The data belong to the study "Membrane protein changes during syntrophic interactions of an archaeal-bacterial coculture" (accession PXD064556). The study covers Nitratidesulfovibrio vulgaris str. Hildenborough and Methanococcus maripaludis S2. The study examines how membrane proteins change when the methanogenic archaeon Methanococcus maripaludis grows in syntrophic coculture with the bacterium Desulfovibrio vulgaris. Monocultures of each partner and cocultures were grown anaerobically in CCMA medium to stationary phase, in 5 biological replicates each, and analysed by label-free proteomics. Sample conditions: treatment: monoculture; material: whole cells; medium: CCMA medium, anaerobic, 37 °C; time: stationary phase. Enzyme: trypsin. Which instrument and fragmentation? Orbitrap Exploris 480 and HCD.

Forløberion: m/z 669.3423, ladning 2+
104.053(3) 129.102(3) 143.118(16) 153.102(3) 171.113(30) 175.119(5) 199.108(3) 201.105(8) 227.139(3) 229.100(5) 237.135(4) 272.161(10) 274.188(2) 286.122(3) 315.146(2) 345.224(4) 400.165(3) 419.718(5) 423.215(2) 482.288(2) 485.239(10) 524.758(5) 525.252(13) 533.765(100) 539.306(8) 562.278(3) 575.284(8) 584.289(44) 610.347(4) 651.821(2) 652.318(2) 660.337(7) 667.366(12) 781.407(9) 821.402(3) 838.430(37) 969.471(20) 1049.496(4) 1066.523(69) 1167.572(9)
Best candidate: AVTPMGNGAGHAVR
P(correct): 99%
Modified residues: none
Formula: C55H92N20O17S
Calculated mass: 1336.6670 Da
Error: +2.3 ppm
Backbone bonds with an ion: 12 of 13
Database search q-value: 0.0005
Protein: Tetrahydromethanopterin S-methyltransferase subunit H (mtrH, Q6LWY7)
Organism: Methanococcus maripaludis
Measured neutral mass: 1336.670 Da
Marked peaks: 533.765 y11^2 | 1066.523 y11 | 584.289 y12^2 | 838.430 y9 | 171.113 b2 | 969.471 y10 | 143.118 a2 | 525.252 y11-17^2 | 667.366 y7 | 272.161 b3 | 485.239 y10^2 | 1167.572 y12 | 781.407 y8 | 575.284 y12-18^2 | 539.306 y5 | 201.105 int(PM-28) | 660.337 precursor-18^2 | 175.119 y1 | 419.718 y9^2 | 229.100 int(PM) | 610.347 y6 | 1049.496 y11-17 | 345.224 y3 | 153.102 b2-18 | 199.108 int(TP) | 400.165 int(PMGN) | 286.122 int(PMG) | 821.402 y9-17 | 104.053 immonium M | 274.188 y2 | 482.288 y4